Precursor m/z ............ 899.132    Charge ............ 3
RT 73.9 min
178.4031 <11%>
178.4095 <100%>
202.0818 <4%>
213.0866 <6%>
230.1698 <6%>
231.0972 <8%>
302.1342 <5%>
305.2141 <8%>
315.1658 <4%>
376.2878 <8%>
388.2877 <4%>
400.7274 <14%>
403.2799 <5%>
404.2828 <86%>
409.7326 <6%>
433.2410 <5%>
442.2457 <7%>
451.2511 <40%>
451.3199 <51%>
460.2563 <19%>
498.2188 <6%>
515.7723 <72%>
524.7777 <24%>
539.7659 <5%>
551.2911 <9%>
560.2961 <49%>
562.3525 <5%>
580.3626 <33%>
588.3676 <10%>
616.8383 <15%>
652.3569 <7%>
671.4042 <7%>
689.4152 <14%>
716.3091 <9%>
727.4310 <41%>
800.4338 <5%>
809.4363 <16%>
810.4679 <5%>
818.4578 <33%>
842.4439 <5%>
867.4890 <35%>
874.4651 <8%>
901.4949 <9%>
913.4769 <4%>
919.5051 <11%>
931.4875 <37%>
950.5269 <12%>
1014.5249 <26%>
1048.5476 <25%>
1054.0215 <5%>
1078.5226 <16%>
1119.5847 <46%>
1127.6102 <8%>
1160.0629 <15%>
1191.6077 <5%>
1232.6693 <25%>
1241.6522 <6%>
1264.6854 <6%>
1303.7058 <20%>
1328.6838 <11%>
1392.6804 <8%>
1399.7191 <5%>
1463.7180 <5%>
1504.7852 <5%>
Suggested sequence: [+304.2071]-VPSTETEALASNLM[+15.9949]GM[+15.9949]FEK[+304.2071]
Confidence in the match: confident
Explained intensity: 58% | Cleavages seen: 16 of 18 | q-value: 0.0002 | Order taken from the database: P2-S3, S11-N12
Peaks accounted for: [(404.2828, "b1"), (451.3199, "y1"), (1119.5847, "b8"), (727.4310, "y3"), (931.4875, "y5"), (867.4890, "y5-64"), (818.4578, "b5"), (580.3626, "y2"), (1014.5249, "y6-64"), (1048.5476, "b7"), (1232.6693, "b9"), (1303.7058, "b10"), (1078.5226, "y6"), (689.4152, "b4"), (1328.6838, "y9-64"), (919.5051, "b6"), (588.3676, "b3"), (901.4949, "b6-18"), (874.4651, "y4"), (376.2878, "a1"), (1392.6804, "y9"), (305.2141, "tag ion"), (231.0972, "internal TE"), (1127.6102, "y7-64"), (671.4042, "b4-18"), (213.0866, "internal TE-18"), (1241.6522, "y8-64"), (562.3525, "y2-18"), (1504.7852, "b12"), (810.4679, "y4-64"), (539.7659, "y6^2"), (302.1342, "internal TEA"), (1399.7191, "y10-64"), (1191.6077, "y7"), (1463.7180, "y10"), (913.4769, "y5-18"), (315.1658, "internal SNL"), (202.0818, "internal SN")]

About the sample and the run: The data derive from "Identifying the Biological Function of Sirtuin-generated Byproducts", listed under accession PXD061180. Organism of origin: Homo sapiens. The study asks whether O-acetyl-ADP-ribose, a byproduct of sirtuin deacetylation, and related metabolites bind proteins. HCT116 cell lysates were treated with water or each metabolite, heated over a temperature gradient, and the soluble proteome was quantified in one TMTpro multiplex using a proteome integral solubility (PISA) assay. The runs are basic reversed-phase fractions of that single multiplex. Experimental condition: strain: HCT116; material: cell lysate; extract: soluble fraction after 48-58 °C heat gradient; multiplexed treatments: water control, O-acetyl-ADP-ribose, ADP-ribose, nicotinamide, NAD, AMP (1 mM each). Digested with trypsin. Acquisition details: instrument Orbitrap Fusion Lumos, fragmentation HCD.